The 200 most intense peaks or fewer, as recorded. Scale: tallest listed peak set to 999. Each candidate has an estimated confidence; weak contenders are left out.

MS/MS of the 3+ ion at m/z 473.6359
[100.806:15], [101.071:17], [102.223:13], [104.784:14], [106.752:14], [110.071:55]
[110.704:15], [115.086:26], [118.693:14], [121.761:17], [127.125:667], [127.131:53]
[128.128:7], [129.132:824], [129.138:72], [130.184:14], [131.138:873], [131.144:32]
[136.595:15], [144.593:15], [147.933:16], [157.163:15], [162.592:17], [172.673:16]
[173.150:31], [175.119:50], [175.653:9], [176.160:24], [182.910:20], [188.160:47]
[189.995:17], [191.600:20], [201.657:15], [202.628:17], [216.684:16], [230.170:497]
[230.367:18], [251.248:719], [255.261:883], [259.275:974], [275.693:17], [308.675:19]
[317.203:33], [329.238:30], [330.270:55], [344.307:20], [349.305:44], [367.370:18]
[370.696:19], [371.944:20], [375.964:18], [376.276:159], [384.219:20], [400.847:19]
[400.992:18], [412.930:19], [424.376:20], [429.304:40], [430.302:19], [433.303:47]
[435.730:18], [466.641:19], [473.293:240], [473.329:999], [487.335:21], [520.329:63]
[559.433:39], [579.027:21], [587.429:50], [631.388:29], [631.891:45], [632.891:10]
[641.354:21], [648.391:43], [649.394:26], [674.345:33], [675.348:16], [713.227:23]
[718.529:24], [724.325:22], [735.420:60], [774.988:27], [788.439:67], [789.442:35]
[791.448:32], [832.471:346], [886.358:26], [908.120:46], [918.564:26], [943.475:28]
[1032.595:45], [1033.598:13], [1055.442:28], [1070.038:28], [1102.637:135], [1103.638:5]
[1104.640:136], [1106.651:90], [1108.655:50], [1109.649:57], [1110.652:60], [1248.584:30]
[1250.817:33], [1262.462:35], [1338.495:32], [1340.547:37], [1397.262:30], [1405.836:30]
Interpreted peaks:
376.276  y1
520.329  y3
648.391  y5
735.420  y6
832.471  y7
587.429  b1
559.433  a1
230.170  intact tag
127.125  tag reporter
127.131  tag reporter
128.128  tag reporter
129.132  tag reporter
129.138  tag reporter
131.138  tag reporter
131.144  tag reporter
649.394  y5 iso1
Putative IDs:
  (tmt)-K(tmt)PSGASGK(tmt) - 90%
PTMs: a TMT 6/10/11-plex tag on the N-terminus, a TMT 6/10/11-plex tag on K1 and a TMT 6/10/11-plex tag on K8; Formula: C54[13C]12H114N13[15N]3O17; Calculated monoisotopic mass: 1417.8861 Da; Mass error: -0.2 ppm; Intensity explained: 37%; Bonds covered: 5 of 7; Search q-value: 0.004; Protein's organism: Mytilus galloprovincialis

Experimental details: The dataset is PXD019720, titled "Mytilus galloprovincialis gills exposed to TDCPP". The sample was taken from Mytilus galloprovincialis. Sample conditions: run type: fraction series; material: gills; mixed conditions: control, solvent control (acetone) and TDCPP 10 µg/L at 7 and 28 days; extract: high pH reversed-phase peptide fraction; fraction: fraction 7. Digestion was done with trypsin. The instrument used was LTQ Orbitrap Elite.